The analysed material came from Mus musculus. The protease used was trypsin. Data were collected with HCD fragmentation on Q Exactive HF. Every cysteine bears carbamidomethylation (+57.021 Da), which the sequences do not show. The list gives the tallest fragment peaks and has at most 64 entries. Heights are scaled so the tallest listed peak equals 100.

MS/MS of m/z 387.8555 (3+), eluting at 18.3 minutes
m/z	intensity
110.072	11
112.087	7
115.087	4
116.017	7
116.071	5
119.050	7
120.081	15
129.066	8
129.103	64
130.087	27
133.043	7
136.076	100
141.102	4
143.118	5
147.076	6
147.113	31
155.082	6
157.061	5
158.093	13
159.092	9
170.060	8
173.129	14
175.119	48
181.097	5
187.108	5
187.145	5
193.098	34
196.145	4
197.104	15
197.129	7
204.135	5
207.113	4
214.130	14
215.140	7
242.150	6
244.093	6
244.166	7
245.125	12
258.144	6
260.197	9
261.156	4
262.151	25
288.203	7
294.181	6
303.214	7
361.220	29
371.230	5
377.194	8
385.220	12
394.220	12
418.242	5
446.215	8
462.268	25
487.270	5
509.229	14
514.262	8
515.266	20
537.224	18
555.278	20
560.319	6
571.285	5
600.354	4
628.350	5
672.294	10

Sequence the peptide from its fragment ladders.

Precursor record: m/z 387.8555 | charge 3+ | neutral mass 1160.545 Da.

y ions, from the C-terminus, starting at water plus a proton (19.018):
y1 175.119: +156.101 = R
y2 262.151: +87.032 = S
y3 361.220: +99.069 = V
y4 462.268: +101.048 = T
Delta mass, final y ion to intact peptide (MH+): 699.28 = a gap that this step does not resolve

b ladder (N-terminus first), start = proton (1.007):
b2 214.130: +213.123 = perhaps G + R, or N + V (order unknown)
b3 377.194: +163.064 = Y
b4 537.224: +160.030 = C(+57.02)

Across the two ladders, b 537.224 to the complement of y 462.268: 163.07 = Y

Result: [213.123]YCYTVSR, incomplete where a mass is shown.

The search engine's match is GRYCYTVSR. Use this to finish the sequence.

GR accounts for the 213.123 gap (calc. 213.123).
Peptide mass: 1160.540 Da (calculated).

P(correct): 0.99
Fragment ions: 175.12 (y1+ +R), 262.15 (y2+ +S), 361.22 (y3+ +V), 462.27 (y4+ +T), 214.13 (b2+ +GR), 377.19 (b3+ +Y), 537.22 (b4+ +C), 158.09 (y1-NH3+), 245.13 (y2-NH3+), 197.10 (b2-NH3+), 509.23 (a4+), 112.09 (imm R-NH3), 133.04 (imm C(cam)), 136.08 (imm Y)